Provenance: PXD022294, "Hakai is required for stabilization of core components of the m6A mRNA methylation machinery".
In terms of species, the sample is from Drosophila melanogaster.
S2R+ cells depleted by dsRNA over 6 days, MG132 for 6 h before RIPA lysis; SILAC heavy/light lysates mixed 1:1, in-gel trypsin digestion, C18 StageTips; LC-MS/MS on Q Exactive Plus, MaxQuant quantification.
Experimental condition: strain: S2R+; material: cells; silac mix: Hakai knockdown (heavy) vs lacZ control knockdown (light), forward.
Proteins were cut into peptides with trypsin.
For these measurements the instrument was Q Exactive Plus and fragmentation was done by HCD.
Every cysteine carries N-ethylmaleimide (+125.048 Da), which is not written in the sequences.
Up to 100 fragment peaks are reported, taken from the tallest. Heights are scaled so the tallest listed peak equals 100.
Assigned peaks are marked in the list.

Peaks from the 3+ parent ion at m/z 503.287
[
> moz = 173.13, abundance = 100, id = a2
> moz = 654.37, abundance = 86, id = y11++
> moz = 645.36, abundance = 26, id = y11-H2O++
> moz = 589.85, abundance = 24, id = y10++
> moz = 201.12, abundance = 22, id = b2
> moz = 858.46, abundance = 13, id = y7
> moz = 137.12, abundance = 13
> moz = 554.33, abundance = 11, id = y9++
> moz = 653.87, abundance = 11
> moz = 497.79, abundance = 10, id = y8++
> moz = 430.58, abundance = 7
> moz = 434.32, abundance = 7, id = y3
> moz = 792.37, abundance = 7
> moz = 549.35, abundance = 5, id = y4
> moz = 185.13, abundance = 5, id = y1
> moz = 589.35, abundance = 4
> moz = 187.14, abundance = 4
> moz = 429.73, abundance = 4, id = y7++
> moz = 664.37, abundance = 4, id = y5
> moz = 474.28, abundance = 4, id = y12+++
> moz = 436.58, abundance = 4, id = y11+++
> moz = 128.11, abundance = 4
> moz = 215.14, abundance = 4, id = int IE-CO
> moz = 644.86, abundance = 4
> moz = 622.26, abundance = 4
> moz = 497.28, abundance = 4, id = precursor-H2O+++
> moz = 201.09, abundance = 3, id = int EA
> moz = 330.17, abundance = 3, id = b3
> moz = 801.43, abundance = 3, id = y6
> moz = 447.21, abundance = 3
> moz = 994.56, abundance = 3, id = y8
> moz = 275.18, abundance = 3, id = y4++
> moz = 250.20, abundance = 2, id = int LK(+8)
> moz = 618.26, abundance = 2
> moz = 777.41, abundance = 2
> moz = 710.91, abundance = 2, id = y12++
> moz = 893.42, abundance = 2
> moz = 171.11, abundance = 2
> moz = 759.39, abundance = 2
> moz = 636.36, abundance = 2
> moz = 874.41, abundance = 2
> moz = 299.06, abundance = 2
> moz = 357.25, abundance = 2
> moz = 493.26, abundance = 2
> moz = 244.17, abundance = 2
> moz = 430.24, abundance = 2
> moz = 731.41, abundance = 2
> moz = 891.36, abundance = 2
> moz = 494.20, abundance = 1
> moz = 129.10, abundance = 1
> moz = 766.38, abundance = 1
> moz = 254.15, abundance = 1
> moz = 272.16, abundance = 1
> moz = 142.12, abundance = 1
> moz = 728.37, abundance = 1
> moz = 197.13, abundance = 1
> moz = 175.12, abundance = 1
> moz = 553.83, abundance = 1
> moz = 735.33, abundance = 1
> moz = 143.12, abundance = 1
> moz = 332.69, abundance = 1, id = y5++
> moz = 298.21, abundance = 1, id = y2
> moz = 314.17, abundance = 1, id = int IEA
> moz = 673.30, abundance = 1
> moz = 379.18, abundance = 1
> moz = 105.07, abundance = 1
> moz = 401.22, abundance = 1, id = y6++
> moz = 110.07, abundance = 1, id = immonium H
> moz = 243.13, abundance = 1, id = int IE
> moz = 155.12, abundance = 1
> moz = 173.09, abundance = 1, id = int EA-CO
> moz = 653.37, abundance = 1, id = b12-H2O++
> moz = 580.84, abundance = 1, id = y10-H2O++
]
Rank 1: SIEALK(+8)GHDDK(+8)IR(+10)
Confidence in the match: 0.99
Not ruled out: none found
Modifications: a heavy SILAC label on K6, a heavy SILAC label on K11 and a heavy SILAC label on R13 | Formula: C45[13C]18H108N12[15N]8O21 | Theoretical neutral mass: 1506.8365 Da | Explained intensity: 77% | Bond coverage: 12 of 12 | Species: Drosophila melanogaster | Neutral mass: 1506.839 Da | Order not fixed by the main ion series: none